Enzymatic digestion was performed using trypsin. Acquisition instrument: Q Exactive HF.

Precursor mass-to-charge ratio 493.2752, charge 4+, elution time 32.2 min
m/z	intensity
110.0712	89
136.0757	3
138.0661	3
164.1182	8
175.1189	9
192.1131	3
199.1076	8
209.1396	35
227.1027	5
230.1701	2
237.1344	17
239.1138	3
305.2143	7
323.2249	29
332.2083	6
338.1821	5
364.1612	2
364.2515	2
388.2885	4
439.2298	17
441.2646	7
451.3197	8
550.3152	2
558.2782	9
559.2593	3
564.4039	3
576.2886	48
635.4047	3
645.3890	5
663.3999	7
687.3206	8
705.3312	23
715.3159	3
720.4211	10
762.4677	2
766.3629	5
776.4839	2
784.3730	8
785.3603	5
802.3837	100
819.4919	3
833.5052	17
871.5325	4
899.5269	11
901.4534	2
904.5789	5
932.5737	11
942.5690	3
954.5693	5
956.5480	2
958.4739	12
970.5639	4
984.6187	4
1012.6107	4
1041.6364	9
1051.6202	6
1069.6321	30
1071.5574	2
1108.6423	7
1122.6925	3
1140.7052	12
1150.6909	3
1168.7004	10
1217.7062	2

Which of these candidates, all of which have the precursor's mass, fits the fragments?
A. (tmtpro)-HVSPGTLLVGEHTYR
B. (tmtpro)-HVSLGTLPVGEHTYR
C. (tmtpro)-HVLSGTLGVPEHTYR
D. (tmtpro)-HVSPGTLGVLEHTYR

Candidate C, (tmtpro)-HVLSGTLGVPEHTYR.

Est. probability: 0.99
Annotated peaks:
175.1189 → y1 +R
338.1821 → y2 +Y
439.2298 → y3 +T
576.2886 → y4 +H
705.3312 → y5 +E
802.3837 → y6 +P
901.4534 → y7 +V
958.4739 → y8 +G
1071.5574 → y9 +L
899.5269 → b6
1012.6107 → b7 +L
1069.6321 → b8 +G
1168.7004 → b9 +V
558.2782 → y4-H2O
559.2593 → y4-NH3
687.3206 → y5-H2O
784.3730 → y6-H2O
785.3603 → y6-NH3
441.2646 → b6-H2O^2
1051.6202 → b8-H2O
1150.6909 → b9-H2O
871.5325 → a6
984.6187 → a7
1041.6364 → a8
1140.7052 → a9
199.1076 → PE-CO internal
227.1027 → PE internal
239.1138 → HT internal
364.1612 → PEH internal
110.0712 → imm H
136.0757 → imm Y
305.2143 → tag ion